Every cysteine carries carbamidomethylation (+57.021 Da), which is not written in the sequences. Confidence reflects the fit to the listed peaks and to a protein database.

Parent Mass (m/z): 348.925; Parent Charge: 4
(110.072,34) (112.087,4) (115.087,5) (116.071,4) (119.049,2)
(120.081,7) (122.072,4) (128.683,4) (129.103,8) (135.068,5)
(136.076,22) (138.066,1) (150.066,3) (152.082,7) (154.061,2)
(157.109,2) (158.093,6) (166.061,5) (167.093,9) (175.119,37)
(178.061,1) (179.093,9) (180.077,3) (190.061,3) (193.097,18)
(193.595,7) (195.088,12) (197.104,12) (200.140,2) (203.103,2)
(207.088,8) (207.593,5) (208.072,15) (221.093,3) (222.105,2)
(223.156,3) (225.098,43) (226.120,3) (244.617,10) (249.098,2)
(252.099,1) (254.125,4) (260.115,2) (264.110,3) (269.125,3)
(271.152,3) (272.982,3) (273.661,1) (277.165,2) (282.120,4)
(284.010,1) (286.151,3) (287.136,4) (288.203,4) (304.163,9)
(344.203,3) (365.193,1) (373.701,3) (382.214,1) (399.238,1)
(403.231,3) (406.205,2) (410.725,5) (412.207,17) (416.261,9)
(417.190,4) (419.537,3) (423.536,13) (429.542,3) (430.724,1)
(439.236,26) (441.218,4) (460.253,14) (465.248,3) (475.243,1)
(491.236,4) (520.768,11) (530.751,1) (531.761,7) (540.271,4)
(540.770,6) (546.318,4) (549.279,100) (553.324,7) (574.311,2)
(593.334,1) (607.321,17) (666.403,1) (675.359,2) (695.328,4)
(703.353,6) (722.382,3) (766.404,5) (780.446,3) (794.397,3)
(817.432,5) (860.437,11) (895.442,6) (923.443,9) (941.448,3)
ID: ASHGYGGRFGVER
Confidence: very strong, 99%
Other contenders: none
Chemical formula: C60H89N21O18 | Matched intensity: 65% | Cleavages seen: 12 of 12 | Protein's organism: Homo sapiens | Neutral mass: 1391.671 Da
Identified fragments:
y1+	175.119
y2+	304.163
y3+	403.231
y4+	460.253
y5+	607.321
y6++	382.214
y7++	410.725
y8++	439.236
y9++	520.768
y10++	549.279
y11+++	412.207
y12+++	441.218
y1-H2O+	157.109
y1-NH3+	158.093
y2-H2O+	286.151
y2-NH3+	287.136
y6-NH3++	373.701
y8-NH3+	860.437
y8-NH3++	430.724
y10-H2O++	540.271
y10-NH3++	540.770
HG-CO internal	167.093
GY-CO internal	193.097
HG internal	195.088
SH-CO internal	197.104
SH-H2O internal	207.088
GY internal	221.093
SH internal	225.098
SHG-H2O internal	264.110
GGR internal	271.152
SHG internal	282.120
imm. H	110.072
imm. R-NH3	112.087
imm. F	120.081
imm. Y	136.076

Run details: Species of origin: Homo sapiens. Proteolysis was carried out with trypsin. The spectra were recorded with HCD fragmentation.